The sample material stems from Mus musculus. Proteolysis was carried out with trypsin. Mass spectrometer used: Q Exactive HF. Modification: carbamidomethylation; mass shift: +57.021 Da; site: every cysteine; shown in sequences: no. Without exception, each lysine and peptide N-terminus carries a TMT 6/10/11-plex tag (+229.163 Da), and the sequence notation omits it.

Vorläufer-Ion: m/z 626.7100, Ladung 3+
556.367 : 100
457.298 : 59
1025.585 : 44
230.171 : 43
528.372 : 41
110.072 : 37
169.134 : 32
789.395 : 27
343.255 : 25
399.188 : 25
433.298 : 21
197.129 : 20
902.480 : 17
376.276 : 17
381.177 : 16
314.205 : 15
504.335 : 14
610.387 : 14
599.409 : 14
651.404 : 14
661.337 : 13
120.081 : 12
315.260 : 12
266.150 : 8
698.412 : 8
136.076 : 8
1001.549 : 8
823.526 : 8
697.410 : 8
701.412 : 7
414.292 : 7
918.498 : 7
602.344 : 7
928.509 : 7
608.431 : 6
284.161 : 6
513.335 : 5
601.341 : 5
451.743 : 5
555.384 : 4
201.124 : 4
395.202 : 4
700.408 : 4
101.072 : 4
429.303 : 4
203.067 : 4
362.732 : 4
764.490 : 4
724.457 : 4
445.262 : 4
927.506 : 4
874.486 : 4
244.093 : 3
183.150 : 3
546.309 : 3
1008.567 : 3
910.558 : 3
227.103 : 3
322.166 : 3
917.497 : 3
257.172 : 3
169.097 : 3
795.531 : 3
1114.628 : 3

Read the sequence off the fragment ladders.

The precursor at m/z 626.7100, charge 3+, has a neutral mass of 1877.108 Da.

y series, read from the C-terminus, starting from water plus a proton (19.018):
y1 376.276: +357.258 = K(+229.16)
y2 433.298: +57.022 = G
y3 504.335: +71.037 = A
y4 651.404: +147.069 = F
y5 764.490: +113.086 = L/I
Final y -> MH+: 1113.63 = a stretch of undetermined residues

From the N-terminus, the b series, with one proton (1.007) as its origin:
b2 445.262: +444.255 = a mass that would fit N + T, or Q + S, after taking off the terminal +229.16
b3 546.309: +101.047 = T
b4 661.337: +115.028 = D
b5 789.395: +128.058 = Q
b6 902.480: +113.085 = L/I
b7 1001.549: +99.069 = V
b8 1114.628: +113.079 = L/I

That gives [gap 444.255]TDQLVLLFAGK; these steps do not settle the rest. Each L may be isoleucine.

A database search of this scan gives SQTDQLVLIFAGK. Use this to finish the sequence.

(tmt)-SQ accounts for the 444.255 gap (calc. 444.254).
Total: 1877.103 Da calculated, 1877.108 Da from the precursor.

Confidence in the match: 0.99
Peak annotations: 376.276 is y1, 433.298 is y2, 504.335 is y3, 651.404 is y4, 764.490 is y5, 445.262 is b2, 546.309 is b3, 661.337 is b4, 789.395 is b5, 902.480 is b6, 1001.549 is b7, 1114.628 is b8, 874.486 is a6, 101.072 is Q immonium, 120.081 is F immonium, 230.171 is cleaved tag